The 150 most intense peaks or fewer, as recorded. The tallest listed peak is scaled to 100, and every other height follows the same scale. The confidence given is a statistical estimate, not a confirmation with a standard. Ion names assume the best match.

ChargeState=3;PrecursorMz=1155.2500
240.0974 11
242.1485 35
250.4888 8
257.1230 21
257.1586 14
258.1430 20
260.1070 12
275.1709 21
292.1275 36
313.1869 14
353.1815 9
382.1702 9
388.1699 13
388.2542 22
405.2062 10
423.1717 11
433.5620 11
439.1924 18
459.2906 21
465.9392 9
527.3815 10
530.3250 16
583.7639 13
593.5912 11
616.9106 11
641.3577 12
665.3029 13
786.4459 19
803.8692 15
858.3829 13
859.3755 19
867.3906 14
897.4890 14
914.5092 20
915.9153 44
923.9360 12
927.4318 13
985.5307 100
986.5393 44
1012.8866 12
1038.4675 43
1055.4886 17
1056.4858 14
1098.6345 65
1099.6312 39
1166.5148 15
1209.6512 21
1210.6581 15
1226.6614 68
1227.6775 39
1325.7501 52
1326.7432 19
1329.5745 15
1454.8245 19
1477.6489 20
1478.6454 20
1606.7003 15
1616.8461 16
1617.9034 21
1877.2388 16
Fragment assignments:
* 242.1485 = b2
* 257.1230 = int. QQ
* 257.1586 = y5-NH3^2+
* 258.1430 = y2-NH3
* 260.1070 = int. MQ
* 275.1709 = y2
* 292.1275 = int. YQ
* 313.1869 = int. QLA
* 353.1815 = b3-NH3
* 388.2542 = y3
* 423.1717 = int. QYM
* 459.2906 = y4
* 530.3250 = y5
* 583.7639 = b9-NH3^2+
* 641.3577 = y6-NH3
* 665.3029 = b10-NH3^2+
* 786.4459 = y7
* 858.3829 = b13-H2O^2+
* 867.3906 = b13^2+
* 897.4890 = y8-NH3
* 914.5092 = y8
* 923.9360 = b14^2+
* 927.4318 = b7
* 985.5307 = y9
* 986.5393 = y9 iso1
* 1038.4675 = b8-NH3
* 1055.4886 = b8
* 1056.4858 = b8 iso1
* 1098.6345 = y10
* 1099.6312 = y10 iso1
* 1166.5148 = b9-NH3
* 1209.6512 = y11-NH3
* 1210.6581 = y11-NH3 iso1
* 1226.6614 = y11
* 1325.7501 = y12
* 1326.7432 = y12 iso1
* 1329.5745 = b10-NH3
* 1477.6489 = b11
* 1478.6454 = b11 iso1
* 1616.8461 = y14
Top candidate: QLQEQHYQQYMQQLYQVQLAQQQAALQK as its M+1 isotope [90%]
Mods: none
Formula: C152H236N44O47S
Intensity explained: 75%
From protein: Golgi resident protein GCP60 (ACBD3, Q9H3P7)
Position in protein: 279-306

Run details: Material from Homo sapiens was analysed. Sample details: material: cultured cells; fraction: HILIC fraction 14. The digest was prepared with trypsin. Spectra were acquired by HCD fragmentation.